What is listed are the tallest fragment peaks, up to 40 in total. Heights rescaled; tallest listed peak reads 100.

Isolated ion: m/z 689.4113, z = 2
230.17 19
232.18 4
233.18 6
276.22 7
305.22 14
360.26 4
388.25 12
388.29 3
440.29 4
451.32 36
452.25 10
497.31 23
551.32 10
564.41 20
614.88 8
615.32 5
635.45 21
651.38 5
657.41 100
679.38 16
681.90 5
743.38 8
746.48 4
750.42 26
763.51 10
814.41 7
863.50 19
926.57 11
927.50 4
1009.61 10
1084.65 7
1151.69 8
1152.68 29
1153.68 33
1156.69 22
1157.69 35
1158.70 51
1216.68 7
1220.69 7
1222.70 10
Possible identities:
1. [TMTpro]-YGAM[Oxidation]ALK[TMTpro]: 65%
Observed mass: 1376.808 Da
Peak identities: whole tag 305.22; a1 440.29; y1 451.32; a2 497.31; y2 564.41; y3 635.45; precursor-CH4SO^2+ 657.41; b4-CH4SO 679.38; b4 743.38; b5-CH4SO 750.42; b5 814.41; b6-CH4SO 863.50; b6 927.50

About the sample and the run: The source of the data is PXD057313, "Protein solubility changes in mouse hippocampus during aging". Sample source (organism): Mus musculus. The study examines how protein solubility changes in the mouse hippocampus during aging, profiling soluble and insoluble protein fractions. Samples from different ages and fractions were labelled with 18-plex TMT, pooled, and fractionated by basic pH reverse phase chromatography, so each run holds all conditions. Digestion protease: trypsin. The fragmentation method was HCD, and the measurements were made on Orbitrap Exploris 480.